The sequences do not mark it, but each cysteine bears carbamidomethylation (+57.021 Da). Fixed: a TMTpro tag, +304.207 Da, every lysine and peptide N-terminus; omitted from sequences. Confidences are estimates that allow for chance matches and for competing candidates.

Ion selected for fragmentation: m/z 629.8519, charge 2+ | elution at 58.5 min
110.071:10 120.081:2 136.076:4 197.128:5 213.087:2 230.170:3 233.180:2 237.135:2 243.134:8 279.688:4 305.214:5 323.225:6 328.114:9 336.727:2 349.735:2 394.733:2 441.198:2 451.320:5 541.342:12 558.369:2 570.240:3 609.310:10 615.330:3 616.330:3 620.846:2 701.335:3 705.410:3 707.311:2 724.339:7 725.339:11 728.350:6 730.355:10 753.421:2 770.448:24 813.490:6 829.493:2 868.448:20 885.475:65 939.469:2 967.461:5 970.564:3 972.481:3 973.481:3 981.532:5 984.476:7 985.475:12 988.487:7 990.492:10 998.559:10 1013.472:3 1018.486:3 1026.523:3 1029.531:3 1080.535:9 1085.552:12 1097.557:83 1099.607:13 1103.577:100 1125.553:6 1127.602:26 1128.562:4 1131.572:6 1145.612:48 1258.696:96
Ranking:
1) PRPDDLEI (prob. 98%)
Mass error: +0.2 ppm | Share of listed intensity explained: 41% | Cleavages seen: 5 of 7 | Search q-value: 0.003 | From protein: Gap junction alpha-1 protein (Gja1, P08050) | Position in protein: 375-382 | Observed mass: 1257.689 Da | Order not fixed by the main ion series: P1-R2, P3-D4
Interpreted peaks:
* 1258.70 = precursor
* 885.48 = b5
* 1127.60 = b7
* 770.45 = b4
* 868.45 = b5-NH3
* 1099.61 = a7
* 541.34 = b2-NH3
* 998.56 = b6
* 328.11 = internal PDD
* 243.13 = y2-H2O
* 305.21 = intact tag
* 981.53 = b6-NH3
* 701.34 = y6
* 570.24 = internal PDDLE
* 970.56 = a6
* 620.85 = precursor-H2O(2+)
* 753.42 = b4-NH3
* 558.37 = b2
* 441.20 = internal PDDL

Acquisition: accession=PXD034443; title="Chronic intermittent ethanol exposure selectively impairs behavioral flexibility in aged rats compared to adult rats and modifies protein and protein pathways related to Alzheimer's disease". Source species: Rattus norvegicus. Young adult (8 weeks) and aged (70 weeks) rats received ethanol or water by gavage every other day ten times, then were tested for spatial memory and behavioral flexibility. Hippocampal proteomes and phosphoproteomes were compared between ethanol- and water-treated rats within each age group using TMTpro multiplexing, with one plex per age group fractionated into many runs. Sample conditions: material: hippocampus; time: young adult (8 weeks old at start); tmt mix: ethanol gavage and water gavage rats; fraction: 13. Digestion of the proteins employed trypsin. The mass spectrometer was Q Exactive HF.